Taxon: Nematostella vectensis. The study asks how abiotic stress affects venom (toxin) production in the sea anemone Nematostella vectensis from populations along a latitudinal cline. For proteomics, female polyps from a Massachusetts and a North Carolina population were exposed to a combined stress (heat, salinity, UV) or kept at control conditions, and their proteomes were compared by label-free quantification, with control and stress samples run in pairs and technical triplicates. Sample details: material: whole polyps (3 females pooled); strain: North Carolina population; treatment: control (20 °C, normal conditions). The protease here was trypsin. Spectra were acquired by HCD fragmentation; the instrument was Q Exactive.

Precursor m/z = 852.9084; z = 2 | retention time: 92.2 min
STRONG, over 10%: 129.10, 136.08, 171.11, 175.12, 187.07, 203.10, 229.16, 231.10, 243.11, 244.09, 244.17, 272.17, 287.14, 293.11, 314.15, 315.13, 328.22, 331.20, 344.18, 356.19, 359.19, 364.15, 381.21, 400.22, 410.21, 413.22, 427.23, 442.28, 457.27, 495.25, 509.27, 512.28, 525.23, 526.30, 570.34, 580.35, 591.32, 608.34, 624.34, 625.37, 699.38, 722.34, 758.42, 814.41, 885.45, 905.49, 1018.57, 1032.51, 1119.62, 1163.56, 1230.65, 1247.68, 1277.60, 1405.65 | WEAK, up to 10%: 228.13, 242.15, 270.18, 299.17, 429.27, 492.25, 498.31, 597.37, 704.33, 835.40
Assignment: IGEGANMFADEQGIPR - 99%
PTMs: none
Elemental formula: C72H113N21O25S
Matched intensity: 37%
Cleavages seen: 12 of 15
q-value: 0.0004
From protein: Uncharacterized protein (NEMVEDRAFT_v1g160405, A7RM62)
Species: Nematostella vectensis
Termini: one end was not made by the enzyme
Residues whose order the peaks leave open: I1-G2, G4-A5, G13-I14
Identified fragments:
| m/z | ion |
|---|---|
| 171.11 | b2 |
| 175.12 | y1 |
| 243.11 | internal GAN |
| 244.09 | internal GEG |
| 272.17 | y2 |
| 299.17 | internal QGI |
| 315.13 | internal EQG |
| 410.21 | b5-H2O |
| 442.28 | y4 |
| 525.23 | b6-NH3 |
| 570.34 | y5 |
| 699.38 | y6 |
| 814.41 | y7 |
| 885.45 | y8 |
| 1032.51 | y9 |
| 1163.56 | y10 |
| 1277.60 | y11 |
| 1405.65 | y13 |